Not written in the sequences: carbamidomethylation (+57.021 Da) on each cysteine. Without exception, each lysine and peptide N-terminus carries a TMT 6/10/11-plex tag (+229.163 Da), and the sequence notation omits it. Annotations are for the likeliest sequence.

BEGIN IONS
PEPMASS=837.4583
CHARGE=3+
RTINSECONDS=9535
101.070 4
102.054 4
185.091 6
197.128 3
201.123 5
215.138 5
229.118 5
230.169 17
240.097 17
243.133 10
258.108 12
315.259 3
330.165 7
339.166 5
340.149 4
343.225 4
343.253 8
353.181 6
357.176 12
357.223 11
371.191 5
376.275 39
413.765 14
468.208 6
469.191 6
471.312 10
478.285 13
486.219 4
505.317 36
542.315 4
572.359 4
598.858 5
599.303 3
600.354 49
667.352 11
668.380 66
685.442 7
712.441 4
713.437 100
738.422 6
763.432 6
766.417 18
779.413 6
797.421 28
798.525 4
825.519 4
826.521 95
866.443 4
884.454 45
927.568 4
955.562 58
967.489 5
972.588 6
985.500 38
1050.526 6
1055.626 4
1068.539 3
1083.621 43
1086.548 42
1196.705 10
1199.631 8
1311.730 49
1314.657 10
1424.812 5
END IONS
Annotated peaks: 376.275 = y1 +K, 505.317 = y2 +E, 668.380 = y3 +Y, 797.421 = y4 +E, 884.454 = y5 +S, 985.500 = y6 +T, 1086.548 = y7 +T, 1199.631 = y8 +I, 1314.657 = y9 +D, 343.253 = b1 +I, 471.312 = b2 +Q, 600.354 = b3 +E, 713.437 = b4 +I, 826.521 = b5 +I, 955.562 = b6 +E, 1083.621 = b7 +Q, 1196.705 = b8 +L, 1311.730 = b9 +D, 1424.812 = b10 +I, 779.413 = y4-H2O, 866.443 = y5-H2O, 967.489 = y6-H2O, 1068.539 = y7-H2O, 315.259 = a1, 572.359 = a3, 685.442 = a4, 798.525 = a5, 927.568 = a6, 1055.626 = a7, 197.128 = int(IT-H2O), 201.123 = int(LD-CO), 215.138 = int(IT), 229.118 = int(LD), 240.097 = int(QE-H2O), 243.133 = int(EI), 258.108 = int(QE), 330.165 = int(DIT), 353.181 = int(QEI-H2O), 357.176 = int(QLD), 371.191 = int(QEI), 486.219 = int(EQLD), 101.070 = Q immonium, 102.054 = E immonium, 230.169 = whole tag
Best match: IQEIIEQLDITTSEYEK
Probability: 0.99
Competing matches: -
Chemical formula: C106[13C]8H186N22[15N]2O38; Theoretical neutral mass: 2509.3569 Da; Explained intensity: 86%; Cleavages seen: 16 of 16; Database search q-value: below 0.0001; From protein: 60 kDa heat shock protein, mitochondrial (A0ABI7YC12); Position in protein: 361-377

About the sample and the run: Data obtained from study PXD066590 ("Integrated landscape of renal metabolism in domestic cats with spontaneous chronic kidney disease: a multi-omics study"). Organism(s): Felis catus. Recorded for this sample: material: kidney cortex. The protein sample was treated with trypsin for digestion. Instrument = Orbitrap Fusion Lumos.